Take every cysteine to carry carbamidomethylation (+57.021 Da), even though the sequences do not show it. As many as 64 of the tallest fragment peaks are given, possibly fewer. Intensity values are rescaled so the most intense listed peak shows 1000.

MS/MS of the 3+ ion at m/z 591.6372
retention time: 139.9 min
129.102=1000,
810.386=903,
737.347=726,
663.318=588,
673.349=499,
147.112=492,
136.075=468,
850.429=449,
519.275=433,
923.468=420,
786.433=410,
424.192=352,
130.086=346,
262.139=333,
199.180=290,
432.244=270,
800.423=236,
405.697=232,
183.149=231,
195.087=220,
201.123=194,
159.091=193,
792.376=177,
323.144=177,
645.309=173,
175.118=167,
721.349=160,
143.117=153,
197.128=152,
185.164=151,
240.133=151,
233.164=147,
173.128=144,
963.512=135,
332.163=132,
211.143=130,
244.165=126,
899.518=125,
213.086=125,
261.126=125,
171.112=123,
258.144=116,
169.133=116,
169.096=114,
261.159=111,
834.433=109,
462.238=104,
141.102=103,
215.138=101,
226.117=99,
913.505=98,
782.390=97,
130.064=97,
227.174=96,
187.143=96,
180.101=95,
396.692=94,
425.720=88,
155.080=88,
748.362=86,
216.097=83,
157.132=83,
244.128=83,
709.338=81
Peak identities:
- y1, 147.11
- y2, 262.14
- y4, 432.24
- y5, 519.28
- y7, 737.35
- y8, 850.43
- y8++, 425.72
- y9, 963.51
- b2, 195.09
- b3, 323.14
- b4, 424.19
- b5++, 261.13
- b7, 663.32
- b7++, 332.16
- b8, 810.39
- b8++, 405.70
- b9, 923.47
- b9++, 462.24
- y1-H2O, 129.10
- y1-NH3, 130.09
- y2-H2O, 244.13
- y7-CH4SO, 673.35
- y8-CH4SO, 786.43
- y9-CH4SO, 899.52
- b7-H2O, 645.31
- b8-H2O, 792.38
- b8-H2O++, 396.69
- a8, 782.39
- internal PA-CO, 141.10
- internal GL-CO, 143.12
- internal PA, 169.10
- internal GL, 171.11
- internal LI-CO, 199.18
- internal ASG, 216.10
- internal LI, 227.17
- internal FL-CO, 233.16
- internal PAA, 240.13
- internal SGL, 258.14
- internal FL, 261.16
Match: GHQTPAAFLIM(+15.99)ASGLDK
ID confidence: 99%
Other contenders: none in contention
Calculated monoisotopic mass: 1771.8927 Da | Error: -1.7 ppm | Share of listed intensity explained: 75% | Bond coverage: 12 of 16 | Source protein: Zgc:152830 (zgc:152830, A0A671U9K6) | Observed mass: 1771.890 Da

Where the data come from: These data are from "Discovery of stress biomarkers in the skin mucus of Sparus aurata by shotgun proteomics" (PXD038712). Source organism: Sparus aurata. Experimental condition: material: skin mucus; treatment: hypoxia. Protease used: trypsin. The mass spectrometer was Q Exactive.